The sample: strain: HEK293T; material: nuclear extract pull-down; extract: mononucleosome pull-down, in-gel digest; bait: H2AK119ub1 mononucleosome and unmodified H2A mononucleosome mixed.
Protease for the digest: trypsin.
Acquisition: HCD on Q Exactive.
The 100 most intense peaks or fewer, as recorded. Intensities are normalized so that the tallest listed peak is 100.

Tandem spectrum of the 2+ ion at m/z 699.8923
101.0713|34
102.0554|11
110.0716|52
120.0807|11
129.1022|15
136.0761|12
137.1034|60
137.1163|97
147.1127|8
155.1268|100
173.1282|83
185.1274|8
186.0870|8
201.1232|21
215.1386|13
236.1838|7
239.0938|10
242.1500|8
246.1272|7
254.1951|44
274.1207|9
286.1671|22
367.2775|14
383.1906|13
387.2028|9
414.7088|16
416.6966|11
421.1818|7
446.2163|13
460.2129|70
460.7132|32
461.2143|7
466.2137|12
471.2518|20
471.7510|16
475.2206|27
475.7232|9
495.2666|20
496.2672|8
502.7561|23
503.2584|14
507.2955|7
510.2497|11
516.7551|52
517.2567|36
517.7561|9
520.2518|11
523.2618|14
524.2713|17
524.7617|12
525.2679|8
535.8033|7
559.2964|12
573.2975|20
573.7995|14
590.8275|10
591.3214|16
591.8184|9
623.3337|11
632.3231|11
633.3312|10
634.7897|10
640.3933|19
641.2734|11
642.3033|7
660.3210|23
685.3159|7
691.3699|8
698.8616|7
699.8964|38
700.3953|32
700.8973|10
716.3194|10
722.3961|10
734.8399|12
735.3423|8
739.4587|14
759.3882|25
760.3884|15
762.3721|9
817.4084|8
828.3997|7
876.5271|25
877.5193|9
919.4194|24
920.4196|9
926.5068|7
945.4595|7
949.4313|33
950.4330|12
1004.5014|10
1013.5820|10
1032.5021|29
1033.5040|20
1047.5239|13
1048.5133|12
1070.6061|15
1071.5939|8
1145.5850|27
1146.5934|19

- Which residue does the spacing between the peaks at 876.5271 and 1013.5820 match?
  The gap amounts to 137.0549; the matching residue is histidine (H) at residue mass 137.0589.

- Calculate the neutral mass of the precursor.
  By the relation M = (m/z − 1.00728) × 2, M is 1397.770 Da.

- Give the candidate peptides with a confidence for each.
  SIQGHHVC[Carbamidomethyl]LLVK[Label:13C(6)15N(2)]
Posterior probability: 0.99

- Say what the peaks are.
  155.13 = y1+, 137.12 = y1-H2O+, 173.13 = a2+, 460.21 = b8++, 516.76 = b9++, 110.07 = immonium H, 254.20 = y2+, 517.26 = b9++ isotope, 101.07 = immonium Q, 460.71 = b8++ isotope, 1032.50 = b9+, 1145.59 = b10+, 759.39 = b7+, 876.53 = y7+, 919.42 = b8+, 660.32 = b6+, 201.12 = b2+, 573.30 = b10++, 495.27 = a5+, 1033.50 = b9+ isotope, 640.39 = y5+, 1146.59 = b10+ isotope, 591.32 = y10-NH3++, 760.39 = b7+ isotope, 1070.61 = y9+, 523.26 = b5+, 573.80 = b10++ isotope, 367.28 = y3+, 739.46 = y6+, 632.32 = a6+, 510.25 = int. HVC[Carbamidomethyl]L, 1013.58 = y8+, 1004.50 = a9+, 591.82 = y10-NH3++ isotope, 920.42 = b8+ isotope, 517.76 = b9++ 2nd isotope, 387.20 = int. C[Carbamidomethyl]LL, 274.12 = int. C[Carbamidomethyl]L, 496.27 = a5+ isotope, 186.09 = int. QG, 242.15 = int. IQ, 642.30 = b6-H2O+, 535.80 = y9++, 461.21 = b8++ 2nd isotope, 236.18 = y2-H2O+, 507.30 = y8++, 246.13 = int. C[Carbamidomethyl]L-CO